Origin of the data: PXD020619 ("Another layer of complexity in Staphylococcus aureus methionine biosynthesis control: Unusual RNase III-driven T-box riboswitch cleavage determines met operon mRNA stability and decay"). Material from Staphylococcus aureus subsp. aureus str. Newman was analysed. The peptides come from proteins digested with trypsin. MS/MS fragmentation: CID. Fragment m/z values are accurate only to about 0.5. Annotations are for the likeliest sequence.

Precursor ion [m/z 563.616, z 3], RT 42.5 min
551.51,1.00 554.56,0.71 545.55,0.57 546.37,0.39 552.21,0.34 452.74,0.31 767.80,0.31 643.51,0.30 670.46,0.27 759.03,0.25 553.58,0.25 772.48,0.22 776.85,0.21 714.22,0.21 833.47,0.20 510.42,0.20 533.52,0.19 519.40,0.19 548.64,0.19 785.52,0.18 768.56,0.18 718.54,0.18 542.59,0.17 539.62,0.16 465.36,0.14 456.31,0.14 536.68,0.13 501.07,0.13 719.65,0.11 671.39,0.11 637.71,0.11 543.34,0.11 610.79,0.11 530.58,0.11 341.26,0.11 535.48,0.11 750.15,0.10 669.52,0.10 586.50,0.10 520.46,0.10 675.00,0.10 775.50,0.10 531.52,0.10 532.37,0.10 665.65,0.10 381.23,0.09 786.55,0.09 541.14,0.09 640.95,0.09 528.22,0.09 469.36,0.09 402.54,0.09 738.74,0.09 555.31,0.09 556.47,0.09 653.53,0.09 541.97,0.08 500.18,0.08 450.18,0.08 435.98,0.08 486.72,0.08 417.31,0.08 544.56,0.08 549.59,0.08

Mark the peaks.
y3 +SVK[Label:13C(6)15N(2)] = 341.26, y4 +Q = 469.36, y5 +S = 556.47, y6 +N = 670.46, y7 +D = 785.52, y9(2+) +DA = 486.72, b4 = 465.36, b8 = 833.47, b8(2+) = 417.31, b9(2+) +A = 452.74, b10(2+) +D = 510.42, b13(2+) +NSQ = 675.00, b15(2+) +SV = 767.80, b6-18 = 643.51, b7 or b14(2+) = 718.54, y6 iso1 = 671.39, y7 iso1 = 786.55

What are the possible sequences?
EVHVVPGDADNSQSVK[Label:13C(6)15N(2)], probability 99%

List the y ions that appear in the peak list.
y3, y4, y5, y6, y7 and y9.

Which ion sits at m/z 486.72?
For m/z 486.72, the assignment is y9(2+): the last 9 residues (DADNSQSVK), charge 2+.

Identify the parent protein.
Glycolytic operon regulator (gapR, A0A0H3K7L1), residues 109 to 124.